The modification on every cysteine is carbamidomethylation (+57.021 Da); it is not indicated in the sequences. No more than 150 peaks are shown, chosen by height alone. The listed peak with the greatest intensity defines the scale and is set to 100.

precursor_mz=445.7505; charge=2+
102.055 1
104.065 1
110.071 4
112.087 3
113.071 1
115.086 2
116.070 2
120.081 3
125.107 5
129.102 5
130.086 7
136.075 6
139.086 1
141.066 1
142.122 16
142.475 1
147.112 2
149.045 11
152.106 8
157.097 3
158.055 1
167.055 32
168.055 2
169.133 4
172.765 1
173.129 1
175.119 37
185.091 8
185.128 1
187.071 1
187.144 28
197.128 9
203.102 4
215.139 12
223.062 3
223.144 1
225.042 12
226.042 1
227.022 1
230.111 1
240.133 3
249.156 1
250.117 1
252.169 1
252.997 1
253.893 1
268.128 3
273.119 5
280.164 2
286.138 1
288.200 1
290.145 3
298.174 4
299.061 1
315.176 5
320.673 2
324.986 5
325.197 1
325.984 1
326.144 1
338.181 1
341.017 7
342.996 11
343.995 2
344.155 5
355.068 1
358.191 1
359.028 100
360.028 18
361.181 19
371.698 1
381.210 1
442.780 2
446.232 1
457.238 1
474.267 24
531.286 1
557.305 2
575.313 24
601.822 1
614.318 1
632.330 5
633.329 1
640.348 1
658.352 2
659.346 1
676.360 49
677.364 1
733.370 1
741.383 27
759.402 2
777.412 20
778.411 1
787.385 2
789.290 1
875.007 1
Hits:
#1 LTTTLADR - 99%
Formula: C37H67N11O14 | Bonds covered: 7 of 7 | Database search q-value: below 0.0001 | Precursor neutral mass: 889.486 Da | Order taken from the database: none
Annotated peaks:
| m/z | ion |
|---|---|
| 175.119 | y(1) |
| 290.145 | y(2) |
| 361.181 | y(3) |
| 474.267 | y(4) |
| 575.313 | y(5) |
| 676.360 | y(6) |
| 777.412 | y(7) |
| 215.139 | b(2) |
| 273.119 | y(2)-NH3 |
| 344.155 | y(3)-NH3 |
| 457.238 | y(4)-NH3 |
| 557.305 | y(5)-H2O |
| 658.352 | y(6)-H2O |
| 759.402 | y(7)-H2O |
| 197.128 | b(2)-H2O |
| 298.174 | b(3)-H2O |
| 187.144 | a(2) |
| 185.091 | TT-H2O internal |
| 185.128 | LA internal |
| 187.071 | AD internal |
| 203.102 | TT internal |
| 112.087 | immonium R-NH3 |
| 677.364 | y(6) isotope |
| 778.411 | y(7) isotope |

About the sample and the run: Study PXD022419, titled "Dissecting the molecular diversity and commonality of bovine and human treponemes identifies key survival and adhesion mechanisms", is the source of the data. Protease used: trypsin. Run on Q Exactive.